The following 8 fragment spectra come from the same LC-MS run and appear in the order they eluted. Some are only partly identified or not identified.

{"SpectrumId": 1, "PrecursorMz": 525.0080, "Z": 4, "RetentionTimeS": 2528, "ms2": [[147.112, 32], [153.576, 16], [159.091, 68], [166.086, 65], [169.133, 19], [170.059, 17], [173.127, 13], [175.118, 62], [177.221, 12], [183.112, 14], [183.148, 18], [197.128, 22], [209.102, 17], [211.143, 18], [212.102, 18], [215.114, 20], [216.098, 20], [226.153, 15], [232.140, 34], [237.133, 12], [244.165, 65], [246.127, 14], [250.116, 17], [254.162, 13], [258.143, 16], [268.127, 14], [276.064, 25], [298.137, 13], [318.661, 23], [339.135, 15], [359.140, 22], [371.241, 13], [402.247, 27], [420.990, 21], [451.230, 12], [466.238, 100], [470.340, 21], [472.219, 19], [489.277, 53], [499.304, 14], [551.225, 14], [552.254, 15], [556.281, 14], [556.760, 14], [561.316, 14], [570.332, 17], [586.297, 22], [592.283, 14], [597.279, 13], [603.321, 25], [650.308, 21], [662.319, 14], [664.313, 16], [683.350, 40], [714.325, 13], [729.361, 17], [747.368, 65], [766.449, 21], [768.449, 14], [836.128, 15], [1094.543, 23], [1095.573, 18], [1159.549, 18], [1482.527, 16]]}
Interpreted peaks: immonium W (159.091), y1 (175.118), b2-CH4SO (183.112), y2-NH3 (215.114), y2 (232.140), int SGI (258.143), y4 (402.247), int PSTW (472.219), y5 (489.277), y11++ (586.297), b11-H2O++ (597.279), y6 (603.321), y7-NH3 (683.350)
Hits:
* VM[+15.9949]EN[+0.9840]GKLHPSTWPNSGIGR (more likely than not, 70%)
* something else (less likely, 30%)
Precursor neutral mass: 2096.003 Da

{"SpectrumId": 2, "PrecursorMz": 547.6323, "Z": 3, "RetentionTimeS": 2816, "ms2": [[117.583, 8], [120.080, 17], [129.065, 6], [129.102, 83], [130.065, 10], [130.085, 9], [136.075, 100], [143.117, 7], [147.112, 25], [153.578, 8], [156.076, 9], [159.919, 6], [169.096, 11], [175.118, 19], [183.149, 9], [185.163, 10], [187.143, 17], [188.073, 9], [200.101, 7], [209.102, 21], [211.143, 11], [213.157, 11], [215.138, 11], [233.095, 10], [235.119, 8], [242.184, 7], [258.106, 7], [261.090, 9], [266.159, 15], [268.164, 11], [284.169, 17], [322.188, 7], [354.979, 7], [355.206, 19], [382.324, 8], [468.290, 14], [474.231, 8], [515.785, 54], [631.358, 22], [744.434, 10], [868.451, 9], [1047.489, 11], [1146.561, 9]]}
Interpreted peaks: y1-H2O (129.102), y1-NH3 (130.085), immonium Y (136.075), y1 (147.112), b2 (242.184), y2-H2O (266.159), y2 (284.169), int LAH (322.188), y3 (355.206), y4 (468.290), y5 (631.358), y6 (744.434)
Hits:
* LKQAYYELYLAHK selected as M+1 (almost certain, 99%)
Modifications: none | Chemical formula: C79H118N18O20 | Protein's organism: Nitrospira moscoviensis | Precursor neutral mass: 1639.875 Da (M+1 peak) | Stretches of unproven order: L1-K2, Q3-E7

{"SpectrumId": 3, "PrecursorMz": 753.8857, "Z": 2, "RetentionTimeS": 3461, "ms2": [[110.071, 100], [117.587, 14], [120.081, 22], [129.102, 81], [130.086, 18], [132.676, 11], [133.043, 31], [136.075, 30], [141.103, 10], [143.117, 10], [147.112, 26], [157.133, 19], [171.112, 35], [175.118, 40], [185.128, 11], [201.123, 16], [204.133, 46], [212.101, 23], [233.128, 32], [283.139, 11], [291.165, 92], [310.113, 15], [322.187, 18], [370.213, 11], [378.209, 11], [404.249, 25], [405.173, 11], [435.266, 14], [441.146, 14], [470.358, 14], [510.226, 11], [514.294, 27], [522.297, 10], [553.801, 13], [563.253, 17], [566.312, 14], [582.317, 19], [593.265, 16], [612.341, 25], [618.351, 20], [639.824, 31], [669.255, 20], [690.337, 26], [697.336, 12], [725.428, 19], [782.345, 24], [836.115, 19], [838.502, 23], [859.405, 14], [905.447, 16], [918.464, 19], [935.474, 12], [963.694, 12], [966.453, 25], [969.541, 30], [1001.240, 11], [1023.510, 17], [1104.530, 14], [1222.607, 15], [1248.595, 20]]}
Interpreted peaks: immonium H (110.071), y1-H2O (129.102), y1-NH3 (130.086), y1 (147.112), int LA-CO (157.133), int LA (185.128), a2 (201.123), y2 (204.133), y3 (291.165), int N[+0.9840]GH (310.113), int LAH (322.187), y4 (404.249), int ILAH (435.266), y10++ (553.801), y11++ (582.317), y6 (612.341), y12++ (639.824), b6 (669.255), y13++ (697.336), y7 (725.428), b7 (782.345), y8 (838.502), b9 (966.453), y9 (969.541)
Hits:
* LDN[+0.9840]GHMILAHISGK (almost certain, 98%)
Modifications: deamidation on N3 | Chemical formula: C65H107N19O20S | Protein's organism: Nitrospira moscoviensis | Precursor neutral mass: 1505.757 Da | Stretches of unproven order: none

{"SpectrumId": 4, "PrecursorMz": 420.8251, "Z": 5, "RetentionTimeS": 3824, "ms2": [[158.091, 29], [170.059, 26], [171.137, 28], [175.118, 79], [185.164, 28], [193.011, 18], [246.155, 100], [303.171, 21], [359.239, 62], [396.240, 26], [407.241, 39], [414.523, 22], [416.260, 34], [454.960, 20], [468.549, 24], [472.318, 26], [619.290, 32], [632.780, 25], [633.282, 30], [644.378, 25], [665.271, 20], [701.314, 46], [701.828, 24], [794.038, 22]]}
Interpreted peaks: y1-NH3 (158.091), y1 (175.118), y2 (246.155), y3 (359.239), y4 (472.318), b11++ (632.780), b11++ isotope (633.282), b12++ (701.314)
Hits:
* KDSGLAHNDYYHLILLAR selected as M+1 (highly likely, 90%)
Modifications: none | Chemical formula: C95H147N27O27 | Protein's organism: Nitrospira moscoviensis | Precursor neutral mass: 2099.089 Da (M+1 peak) | Stretches of unproven order: K1-Y11

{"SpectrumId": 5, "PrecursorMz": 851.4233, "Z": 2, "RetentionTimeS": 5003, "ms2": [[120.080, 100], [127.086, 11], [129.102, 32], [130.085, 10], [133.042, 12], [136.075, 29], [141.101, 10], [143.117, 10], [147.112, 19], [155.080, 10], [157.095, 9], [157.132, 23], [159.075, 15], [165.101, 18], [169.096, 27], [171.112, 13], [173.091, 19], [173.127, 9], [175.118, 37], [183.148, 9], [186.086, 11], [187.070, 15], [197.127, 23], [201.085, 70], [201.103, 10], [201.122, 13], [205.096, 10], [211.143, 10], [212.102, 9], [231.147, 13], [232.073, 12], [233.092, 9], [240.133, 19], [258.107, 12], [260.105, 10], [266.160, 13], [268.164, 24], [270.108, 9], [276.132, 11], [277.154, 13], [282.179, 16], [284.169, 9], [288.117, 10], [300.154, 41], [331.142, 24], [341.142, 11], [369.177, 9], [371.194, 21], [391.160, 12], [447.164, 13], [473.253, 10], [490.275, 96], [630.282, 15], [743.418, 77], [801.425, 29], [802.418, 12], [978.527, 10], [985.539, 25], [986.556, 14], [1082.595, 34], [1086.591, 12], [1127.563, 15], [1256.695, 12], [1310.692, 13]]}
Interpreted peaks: immonium F (120.080), y1 (175.118), int PAL (282.179), int DQP (341.142), b3 (391.160), y4-NH3 (473.253), y4 (490.275), y7 (801.425), y9 (985.539), y10 (1082.595), y12 (1310.692)
Hits:
* FDQPMPALPVDPAFR selected as M+1 (highly likely, 85%)
* something else (less likely, 15%)
Modifications: none | Chemical formula: C79H117N19O21S | Protein's organism: Nitrospira moscoviensis | Precursor neutral mass: 1700.832 Da (M+1 peak) | Stretches of unproven order: F1-Q3, P4-M5, A7-L8, P9-D11, P12-F14

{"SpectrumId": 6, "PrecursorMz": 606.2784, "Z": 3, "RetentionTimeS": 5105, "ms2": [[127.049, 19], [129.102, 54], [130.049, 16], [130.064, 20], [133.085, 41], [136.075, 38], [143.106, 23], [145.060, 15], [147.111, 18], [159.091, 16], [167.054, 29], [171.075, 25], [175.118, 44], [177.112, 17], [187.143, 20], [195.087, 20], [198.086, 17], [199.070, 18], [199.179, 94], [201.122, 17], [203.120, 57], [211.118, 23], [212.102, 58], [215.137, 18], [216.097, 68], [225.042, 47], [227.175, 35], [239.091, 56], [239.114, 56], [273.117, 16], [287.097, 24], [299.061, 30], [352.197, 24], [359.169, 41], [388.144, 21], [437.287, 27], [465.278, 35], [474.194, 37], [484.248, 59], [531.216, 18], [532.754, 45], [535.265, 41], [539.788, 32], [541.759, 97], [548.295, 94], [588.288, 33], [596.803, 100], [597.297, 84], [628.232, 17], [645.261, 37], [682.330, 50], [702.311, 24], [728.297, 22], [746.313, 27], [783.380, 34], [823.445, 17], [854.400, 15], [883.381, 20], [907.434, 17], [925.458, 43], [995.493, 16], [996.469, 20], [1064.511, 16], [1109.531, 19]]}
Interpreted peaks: y1 (175.118), a2 (203.120), y4 (535.265), y5 (682.330), y6 (783.380), y8-H2O (907.434), y8 (925.458), y10-H2O (1109.531)
Hits:
* MVEVDNAMAATFSC[+57.0215]LR selected as M+2 (highly likely, 90%)
Modifications: carbamidomethylation on C14 | Chemical formula: C75H123N21O25S3 | Protein's organism: Nitrospira moscoviensis | Precursor neutral mass: 1815.813 Da (M+2 peak) | Stretches of unproven order: M1-M8, S13-L15

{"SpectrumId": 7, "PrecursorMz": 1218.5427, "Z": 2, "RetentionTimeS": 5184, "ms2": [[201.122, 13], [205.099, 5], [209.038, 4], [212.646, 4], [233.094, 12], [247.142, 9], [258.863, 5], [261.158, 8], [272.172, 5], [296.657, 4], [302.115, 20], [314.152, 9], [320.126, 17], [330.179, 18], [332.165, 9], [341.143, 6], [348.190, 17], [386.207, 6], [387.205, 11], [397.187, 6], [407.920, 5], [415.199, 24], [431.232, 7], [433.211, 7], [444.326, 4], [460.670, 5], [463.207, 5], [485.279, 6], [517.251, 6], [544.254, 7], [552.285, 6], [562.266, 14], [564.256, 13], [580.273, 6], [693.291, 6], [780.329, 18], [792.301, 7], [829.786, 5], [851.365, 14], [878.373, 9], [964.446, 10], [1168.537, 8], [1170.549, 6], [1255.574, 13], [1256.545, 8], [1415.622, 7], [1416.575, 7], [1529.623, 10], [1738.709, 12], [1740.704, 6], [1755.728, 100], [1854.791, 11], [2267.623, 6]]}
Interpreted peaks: int SL (201.122), a2 (205.099), b2 (233.094), int FV (247.142), int LF (261.158), b3-H2O (302.115), int MSL-H2O (314.152), b3 (320.126), int SLF-H2O (330.179), int MSL (332.165), int PEN (341.143), int SLF (348.190), b4-H2O (415.199), b4 (433.211), y4 (463.207), a5 (552.285), b5-H2O (562.266), y5 (564.256), b5 (580.273), y6 (693.291), y7 (780.329), y8 (851.365), y16++ (878.373), y9 (964.446), y11 (1168.537), y12 (1255.574), y13 (1415.622), y14 (1529.623), y16-NH3 (1738.709), y16 (1755.728), y17 (1854.791)
Hits:
* TMSLFVPENC[+57.0215]SGFIASETGAC[+57.0215]R selected as M+2 (almost certain, 99%)
Modifications: carbamidomethylation on C10 and carbamidomethylation on C21 | Chemical formula: C102H160N28O35S3 | Protein's organism: Nitrospira moscoviensis | Precursor neutral mass: 2435.071 Da (M+2 peak) | Stretches of unproven order: T1-M2, P7-E8, G12-F13, G19-R22

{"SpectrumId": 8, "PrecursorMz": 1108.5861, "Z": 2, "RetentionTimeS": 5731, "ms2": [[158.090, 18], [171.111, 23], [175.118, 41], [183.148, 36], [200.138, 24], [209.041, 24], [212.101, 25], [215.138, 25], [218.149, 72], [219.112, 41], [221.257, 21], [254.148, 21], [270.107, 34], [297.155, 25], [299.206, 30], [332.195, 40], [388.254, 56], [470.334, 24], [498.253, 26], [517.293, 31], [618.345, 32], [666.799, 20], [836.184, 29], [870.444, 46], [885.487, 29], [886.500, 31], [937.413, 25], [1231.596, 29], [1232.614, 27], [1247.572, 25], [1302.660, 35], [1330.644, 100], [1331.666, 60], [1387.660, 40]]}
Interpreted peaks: y2-H2O (200.138), y2 (218.149), int VGP (254.148), y4 (388.254), int PLTEG (498.253), y5 (517.293), y6 (618.345), y9 (885.487), b11 (1231.596), a12 (1302.660), b12 (1330.644), b13 (1387.660)
Hits:
* VGGIEEFDRDLVGPLTEGLAK selected as M+1 (highly likely, 90%)
Modifications: none | Chemical formula: C98H159N25O33 | Protein's organism: Nitrospira moscoviensis | Precursor neutral mass: 2215.158 Da (M+1 peak) | Stretches of unproven order: V1-L11, P14-L15, G18-L19, A20-K21

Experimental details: Organism of origin: Nitrospira moscoviensis. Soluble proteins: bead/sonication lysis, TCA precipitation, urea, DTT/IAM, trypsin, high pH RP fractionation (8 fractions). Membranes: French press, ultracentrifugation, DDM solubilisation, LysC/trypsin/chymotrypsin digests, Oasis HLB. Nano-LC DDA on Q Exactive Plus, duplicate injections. Experimental condition: run type: fraction series; strain: M-1; genome: NZ_CP011801.1; material: cells; medium: NOB mineral salts medium with nitrite; setting: membrane bioreactor, steady state; extract: soluble protein fraction, high pH reversed-phase fractionated; fraction: high pH fraction 6. Enzyme: trypsin.